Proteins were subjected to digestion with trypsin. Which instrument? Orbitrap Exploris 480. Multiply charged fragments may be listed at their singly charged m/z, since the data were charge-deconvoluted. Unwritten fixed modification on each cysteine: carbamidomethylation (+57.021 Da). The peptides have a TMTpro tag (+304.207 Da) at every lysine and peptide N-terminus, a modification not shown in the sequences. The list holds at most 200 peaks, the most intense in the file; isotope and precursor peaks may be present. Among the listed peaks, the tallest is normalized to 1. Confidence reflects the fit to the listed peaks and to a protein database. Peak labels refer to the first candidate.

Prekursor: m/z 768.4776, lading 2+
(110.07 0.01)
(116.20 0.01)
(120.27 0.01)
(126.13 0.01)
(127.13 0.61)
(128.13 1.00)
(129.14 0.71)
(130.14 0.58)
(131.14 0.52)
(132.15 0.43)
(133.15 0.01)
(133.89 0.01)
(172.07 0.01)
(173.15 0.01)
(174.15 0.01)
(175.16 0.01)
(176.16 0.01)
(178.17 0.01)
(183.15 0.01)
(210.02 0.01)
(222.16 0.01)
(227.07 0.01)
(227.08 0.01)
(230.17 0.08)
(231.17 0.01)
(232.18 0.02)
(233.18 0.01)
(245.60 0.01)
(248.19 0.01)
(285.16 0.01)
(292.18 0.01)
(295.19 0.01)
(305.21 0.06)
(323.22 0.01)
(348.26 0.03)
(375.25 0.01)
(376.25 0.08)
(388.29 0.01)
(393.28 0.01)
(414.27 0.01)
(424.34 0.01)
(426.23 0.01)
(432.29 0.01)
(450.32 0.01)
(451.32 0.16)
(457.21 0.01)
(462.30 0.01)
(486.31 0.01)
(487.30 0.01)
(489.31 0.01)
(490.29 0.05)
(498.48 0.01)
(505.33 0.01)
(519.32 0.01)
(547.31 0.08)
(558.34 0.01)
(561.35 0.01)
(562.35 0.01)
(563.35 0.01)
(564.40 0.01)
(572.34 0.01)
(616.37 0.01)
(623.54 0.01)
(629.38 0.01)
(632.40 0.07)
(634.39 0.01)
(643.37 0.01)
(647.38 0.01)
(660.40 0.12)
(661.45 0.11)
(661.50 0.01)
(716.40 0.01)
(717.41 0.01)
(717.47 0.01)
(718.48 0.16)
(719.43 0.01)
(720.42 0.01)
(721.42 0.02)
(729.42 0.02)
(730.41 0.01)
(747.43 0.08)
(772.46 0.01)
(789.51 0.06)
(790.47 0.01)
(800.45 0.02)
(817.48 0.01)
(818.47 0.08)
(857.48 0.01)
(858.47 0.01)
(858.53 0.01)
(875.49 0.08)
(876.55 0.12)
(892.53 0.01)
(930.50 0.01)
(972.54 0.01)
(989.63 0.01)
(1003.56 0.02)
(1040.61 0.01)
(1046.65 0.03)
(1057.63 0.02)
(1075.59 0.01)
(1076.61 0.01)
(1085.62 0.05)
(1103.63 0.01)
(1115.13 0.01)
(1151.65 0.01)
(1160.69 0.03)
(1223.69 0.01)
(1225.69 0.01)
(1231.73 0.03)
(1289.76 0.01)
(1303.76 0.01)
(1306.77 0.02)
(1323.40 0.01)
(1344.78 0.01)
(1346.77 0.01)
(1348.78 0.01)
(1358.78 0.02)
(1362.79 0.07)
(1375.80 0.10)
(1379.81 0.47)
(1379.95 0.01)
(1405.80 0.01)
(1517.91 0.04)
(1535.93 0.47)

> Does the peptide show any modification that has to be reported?
No.

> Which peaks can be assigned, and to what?
451.32 -> y1+ +K, 564.40 -> y2+ +I, 661.45 -> y3+ +P, 718.48 -> y4+ +G, 789.51 -> y5+ +A, 876.55 -> y6+ +S, 989.63 -> y7+ +I, 1046.65 -> y8+ +G, 1160.69 -> y9+ +N, 376.25 -> b1+ +A, 490.29 -> b2+ +N, 547.31 -> b3+ +G, 660.40 -> b4+ +I, 747.43 -> b5+ +S, 818.47 -> b6+ +A, 875.49 -> b7+ +G, 972.54 -> b8+ +P, 1085.62 -> b9+ +I, 858.53 -> y6-H2O+, 572.34 -> y9-NH3++, 643.37 -> b4-NH3+, 729.42 -> b5-H2O+, 730.41 -> b5-NH3+, 800.45 -> b6-H2O+, 857.48 -> b7-H2O+, 858.47 -> b7-NH3+, 348.26 -> a1+, 462.30 -> a2+, 519.32 -> a3+, 632.40 -> a4+, 719.43 -> a5+, 790.47 -> a6+, 1057.63 -> a9+, 1535.93 -> precursor+, 172.07 -> int NG, 285.16 -> int NGI, 305.21 -> whole tag, 126.13 -> tag reporter, 127.13 -> tag reporter, 128.13 -> tag reporter, 129.14 -> tag reporter, 130.14 -> tag reporter, 131.14 -> tag reporter, 132.15 -> tag reporter, 133.15 -> tag reporter

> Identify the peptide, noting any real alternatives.
ANGISAGPIK
Match confidence: good

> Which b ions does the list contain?
b1, b2, b3, b4, b5, b6, b7, b8 and b9.

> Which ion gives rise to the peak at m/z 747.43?
Assignment for m/z 747.43: b5+, i.e. the first 5 residues (ANGIS), charge 1+.

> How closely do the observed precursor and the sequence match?
Against the calculated m/z of 768.4737, the error is +5.1 ppm.